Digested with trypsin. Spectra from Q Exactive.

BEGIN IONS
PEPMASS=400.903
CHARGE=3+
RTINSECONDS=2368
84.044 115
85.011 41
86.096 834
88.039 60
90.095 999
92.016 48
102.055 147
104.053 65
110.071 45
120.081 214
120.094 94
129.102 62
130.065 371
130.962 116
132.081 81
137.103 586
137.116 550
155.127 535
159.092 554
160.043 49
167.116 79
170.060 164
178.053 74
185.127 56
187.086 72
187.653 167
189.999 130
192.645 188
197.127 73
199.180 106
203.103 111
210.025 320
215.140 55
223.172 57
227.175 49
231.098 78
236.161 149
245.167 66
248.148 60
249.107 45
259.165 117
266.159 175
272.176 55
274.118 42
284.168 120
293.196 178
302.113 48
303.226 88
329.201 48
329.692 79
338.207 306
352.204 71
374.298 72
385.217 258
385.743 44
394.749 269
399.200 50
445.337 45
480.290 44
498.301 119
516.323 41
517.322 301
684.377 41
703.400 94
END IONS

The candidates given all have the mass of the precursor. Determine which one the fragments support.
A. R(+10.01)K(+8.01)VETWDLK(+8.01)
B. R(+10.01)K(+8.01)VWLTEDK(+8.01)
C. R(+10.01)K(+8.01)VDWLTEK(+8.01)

Answer: C
A count of matched b and y ions gives 2 for A, 3 for B and 10 for C.

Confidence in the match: 99%
Ions assigned:
86.096	Imm-L/I
159.092	Imm-W
137.116	y_1-H2O
155.127	y_1
517.322	b_4
385.217	y_3
192.645	b_3-H2O²⁺
266.159	y_2-H2O
102.055	Imm-E
284.168	y_2
498.301	y_4
259.165	b_4²⁺
84.044	Imm-E-H2O
703.400	b_5
303.226	b_2
374.298	a_3
352.204	b_5²⁺
88.039	Imm-D
480.290	y_4-H2O
684.377	y_5